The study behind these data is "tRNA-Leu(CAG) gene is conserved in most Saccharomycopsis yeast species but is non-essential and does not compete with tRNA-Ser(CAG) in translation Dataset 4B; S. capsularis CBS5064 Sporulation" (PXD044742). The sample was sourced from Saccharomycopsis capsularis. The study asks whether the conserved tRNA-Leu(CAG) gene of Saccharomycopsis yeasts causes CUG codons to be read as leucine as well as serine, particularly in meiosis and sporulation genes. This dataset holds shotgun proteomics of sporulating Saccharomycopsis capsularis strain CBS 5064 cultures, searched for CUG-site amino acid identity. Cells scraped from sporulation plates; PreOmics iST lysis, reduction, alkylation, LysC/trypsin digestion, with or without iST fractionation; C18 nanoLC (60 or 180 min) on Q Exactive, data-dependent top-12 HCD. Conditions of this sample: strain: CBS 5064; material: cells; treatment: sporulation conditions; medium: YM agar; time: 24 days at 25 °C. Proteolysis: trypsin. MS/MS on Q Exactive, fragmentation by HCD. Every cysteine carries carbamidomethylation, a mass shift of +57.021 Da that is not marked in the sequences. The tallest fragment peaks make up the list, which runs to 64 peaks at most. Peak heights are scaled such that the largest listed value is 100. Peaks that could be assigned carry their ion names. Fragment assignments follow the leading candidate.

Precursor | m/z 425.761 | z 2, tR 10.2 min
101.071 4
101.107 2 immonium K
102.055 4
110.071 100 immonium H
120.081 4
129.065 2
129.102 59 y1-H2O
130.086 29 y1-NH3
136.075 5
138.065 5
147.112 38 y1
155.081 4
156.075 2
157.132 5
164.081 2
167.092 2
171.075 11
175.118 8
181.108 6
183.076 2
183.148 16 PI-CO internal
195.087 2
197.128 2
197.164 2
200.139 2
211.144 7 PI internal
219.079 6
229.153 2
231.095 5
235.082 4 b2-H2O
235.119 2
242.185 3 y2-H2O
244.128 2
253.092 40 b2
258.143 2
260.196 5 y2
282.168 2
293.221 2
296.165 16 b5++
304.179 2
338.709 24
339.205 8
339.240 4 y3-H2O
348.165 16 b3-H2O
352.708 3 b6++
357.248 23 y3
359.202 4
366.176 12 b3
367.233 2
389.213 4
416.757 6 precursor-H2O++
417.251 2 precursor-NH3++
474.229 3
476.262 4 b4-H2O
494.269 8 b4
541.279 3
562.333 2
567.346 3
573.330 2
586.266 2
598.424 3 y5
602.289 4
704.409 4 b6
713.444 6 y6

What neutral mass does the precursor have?
In daltons, 849.507, from (m/z − 1.00728) × 2.

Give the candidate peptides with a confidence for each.
HDLKPIK
Reliability: 99%